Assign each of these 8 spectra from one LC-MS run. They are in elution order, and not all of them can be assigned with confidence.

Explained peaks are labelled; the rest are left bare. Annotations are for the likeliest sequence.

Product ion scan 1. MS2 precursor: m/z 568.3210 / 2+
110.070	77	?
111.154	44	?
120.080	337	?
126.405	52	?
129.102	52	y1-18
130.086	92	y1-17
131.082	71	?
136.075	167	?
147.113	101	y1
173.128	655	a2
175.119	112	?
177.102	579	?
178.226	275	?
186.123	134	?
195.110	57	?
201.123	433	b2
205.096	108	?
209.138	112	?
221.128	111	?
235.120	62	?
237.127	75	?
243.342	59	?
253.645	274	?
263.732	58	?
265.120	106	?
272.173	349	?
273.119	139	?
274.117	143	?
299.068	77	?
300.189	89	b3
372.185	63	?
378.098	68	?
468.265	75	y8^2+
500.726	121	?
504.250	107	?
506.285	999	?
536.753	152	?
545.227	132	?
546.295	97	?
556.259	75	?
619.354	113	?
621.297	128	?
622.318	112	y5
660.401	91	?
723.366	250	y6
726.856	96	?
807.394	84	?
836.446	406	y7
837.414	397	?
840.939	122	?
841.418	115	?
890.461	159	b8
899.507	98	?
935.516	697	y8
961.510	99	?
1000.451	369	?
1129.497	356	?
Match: TVVLTPEQVK and a sodium ion in place of a proton (+21.982 Da), position not fixed by the fragments 90%

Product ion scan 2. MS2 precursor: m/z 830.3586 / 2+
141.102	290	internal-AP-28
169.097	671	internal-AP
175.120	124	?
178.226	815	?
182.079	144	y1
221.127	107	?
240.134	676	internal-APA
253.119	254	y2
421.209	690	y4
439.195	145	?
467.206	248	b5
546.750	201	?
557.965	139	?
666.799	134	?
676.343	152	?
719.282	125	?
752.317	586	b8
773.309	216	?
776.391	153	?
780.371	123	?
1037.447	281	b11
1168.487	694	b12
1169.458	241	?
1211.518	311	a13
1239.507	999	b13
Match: ANSGHPGMPMGMAPAAY 90%
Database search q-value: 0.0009
Peptide ends: one end was not made by the enzyme
Residues the ladder does not order: A1-H5, P6-M8, P9-G11, P14-A15

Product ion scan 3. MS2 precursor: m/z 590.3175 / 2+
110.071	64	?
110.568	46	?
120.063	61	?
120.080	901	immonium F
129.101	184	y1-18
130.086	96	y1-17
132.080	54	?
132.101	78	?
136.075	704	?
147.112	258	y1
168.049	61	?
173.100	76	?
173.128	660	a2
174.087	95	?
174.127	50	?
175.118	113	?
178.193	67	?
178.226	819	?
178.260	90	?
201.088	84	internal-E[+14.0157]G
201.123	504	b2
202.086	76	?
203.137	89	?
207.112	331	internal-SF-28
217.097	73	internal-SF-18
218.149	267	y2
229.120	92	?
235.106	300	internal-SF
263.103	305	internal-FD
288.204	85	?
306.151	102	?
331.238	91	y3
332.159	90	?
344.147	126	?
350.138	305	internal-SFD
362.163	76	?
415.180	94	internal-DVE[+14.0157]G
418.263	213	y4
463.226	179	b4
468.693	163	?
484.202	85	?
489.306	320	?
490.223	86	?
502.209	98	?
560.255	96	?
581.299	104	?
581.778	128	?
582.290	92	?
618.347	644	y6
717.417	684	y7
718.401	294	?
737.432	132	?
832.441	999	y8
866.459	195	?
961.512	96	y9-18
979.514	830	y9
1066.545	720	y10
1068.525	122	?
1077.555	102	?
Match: LSFDVE[+14.0157]GSIAK 40%

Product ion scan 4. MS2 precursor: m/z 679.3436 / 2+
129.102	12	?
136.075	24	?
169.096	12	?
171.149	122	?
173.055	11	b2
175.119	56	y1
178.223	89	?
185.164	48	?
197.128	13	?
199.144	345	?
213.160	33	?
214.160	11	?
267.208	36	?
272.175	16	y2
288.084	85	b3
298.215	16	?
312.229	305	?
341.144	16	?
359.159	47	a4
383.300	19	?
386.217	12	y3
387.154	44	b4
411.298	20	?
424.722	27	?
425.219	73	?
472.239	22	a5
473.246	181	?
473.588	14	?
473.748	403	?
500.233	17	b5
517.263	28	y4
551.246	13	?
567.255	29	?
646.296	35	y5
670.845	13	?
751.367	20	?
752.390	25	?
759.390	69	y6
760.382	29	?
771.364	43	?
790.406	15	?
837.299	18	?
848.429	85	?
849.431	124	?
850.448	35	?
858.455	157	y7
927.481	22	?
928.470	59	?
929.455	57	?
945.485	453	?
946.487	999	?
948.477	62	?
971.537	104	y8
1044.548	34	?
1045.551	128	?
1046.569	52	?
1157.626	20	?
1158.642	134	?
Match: N[+0.9840]GDVIVIEMNPR 90%
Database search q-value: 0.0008
Residues the ladder does not order: N1-G2

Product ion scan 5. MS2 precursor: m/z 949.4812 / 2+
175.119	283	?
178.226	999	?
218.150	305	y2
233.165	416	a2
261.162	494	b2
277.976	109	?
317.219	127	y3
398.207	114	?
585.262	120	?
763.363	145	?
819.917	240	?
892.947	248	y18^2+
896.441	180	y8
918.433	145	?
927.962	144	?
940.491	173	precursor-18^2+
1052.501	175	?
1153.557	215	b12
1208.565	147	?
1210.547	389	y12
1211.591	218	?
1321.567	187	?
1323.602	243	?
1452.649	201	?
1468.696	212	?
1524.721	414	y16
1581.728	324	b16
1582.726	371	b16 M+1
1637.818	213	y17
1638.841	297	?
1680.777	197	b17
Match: IFLGGSIGEGAELGEEVAK + a sodium ion in place of a proton (+21.982 Da) (site open) 40%

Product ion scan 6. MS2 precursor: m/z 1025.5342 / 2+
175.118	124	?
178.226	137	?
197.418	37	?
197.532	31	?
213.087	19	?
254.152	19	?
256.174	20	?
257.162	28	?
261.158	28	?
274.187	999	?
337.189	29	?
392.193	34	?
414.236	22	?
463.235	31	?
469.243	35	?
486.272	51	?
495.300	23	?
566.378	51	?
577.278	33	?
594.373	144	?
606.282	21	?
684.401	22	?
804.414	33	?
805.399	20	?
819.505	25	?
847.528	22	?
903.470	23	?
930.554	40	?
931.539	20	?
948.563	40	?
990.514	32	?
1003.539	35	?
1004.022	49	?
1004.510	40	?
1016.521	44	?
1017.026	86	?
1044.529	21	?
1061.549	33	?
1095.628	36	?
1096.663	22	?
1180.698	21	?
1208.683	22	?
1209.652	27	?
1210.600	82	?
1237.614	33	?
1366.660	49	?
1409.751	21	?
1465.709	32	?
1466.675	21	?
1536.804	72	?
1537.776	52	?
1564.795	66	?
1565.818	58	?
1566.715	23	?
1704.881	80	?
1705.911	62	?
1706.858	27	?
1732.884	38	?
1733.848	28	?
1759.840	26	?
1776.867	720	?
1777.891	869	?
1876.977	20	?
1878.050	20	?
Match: not identified

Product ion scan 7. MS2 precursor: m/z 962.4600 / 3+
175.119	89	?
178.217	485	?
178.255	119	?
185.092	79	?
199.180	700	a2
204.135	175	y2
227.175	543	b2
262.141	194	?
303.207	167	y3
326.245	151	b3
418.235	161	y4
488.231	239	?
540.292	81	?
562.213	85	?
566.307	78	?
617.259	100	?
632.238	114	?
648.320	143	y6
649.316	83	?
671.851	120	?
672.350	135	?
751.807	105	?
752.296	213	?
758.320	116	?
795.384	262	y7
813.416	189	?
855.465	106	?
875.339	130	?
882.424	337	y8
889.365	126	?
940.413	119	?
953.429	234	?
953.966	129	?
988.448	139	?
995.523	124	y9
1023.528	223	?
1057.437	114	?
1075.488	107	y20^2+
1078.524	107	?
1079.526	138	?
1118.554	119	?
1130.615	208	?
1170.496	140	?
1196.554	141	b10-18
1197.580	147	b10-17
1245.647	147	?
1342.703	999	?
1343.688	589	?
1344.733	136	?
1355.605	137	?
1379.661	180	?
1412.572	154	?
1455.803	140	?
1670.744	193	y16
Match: LIVMYDDNHISIDGSTDISFTEDVGK isolated at M+1 90%
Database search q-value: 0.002
Residues the ladder does not order: M4-D6, D7-I10, S11-D17, T21-E22, G25-K26

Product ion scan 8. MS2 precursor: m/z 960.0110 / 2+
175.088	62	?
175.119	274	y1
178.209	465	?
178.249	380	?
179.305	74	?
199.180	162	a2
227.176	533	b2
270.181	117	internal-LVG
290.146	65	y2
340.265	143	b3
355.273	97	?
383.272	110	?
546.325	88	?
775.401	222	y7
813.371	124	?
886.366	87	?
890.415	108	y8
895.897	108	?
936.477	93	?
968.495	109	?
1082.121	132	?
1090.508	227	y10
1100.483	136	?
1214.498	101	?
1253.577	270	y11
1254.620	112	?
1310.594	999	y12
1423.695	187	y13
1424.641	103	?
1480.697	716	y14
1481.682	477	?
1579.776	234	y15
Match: LLLVGIGYEADVVESADR 99%
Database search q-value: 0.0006
Peptide ends: one end was not made by the enzyme
Residues the ladder does not order: E9-A10, V12-A16

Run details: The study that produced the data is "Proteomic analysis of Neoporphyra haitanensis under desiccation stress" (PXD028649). Source species: Pyropia haitanensis. Sample conditions: material: thalli; treatment: desiccation to 5% relative water content. The sample was digested using trypsin. Acquired on Orbitrap Fusion Lumos with HCD.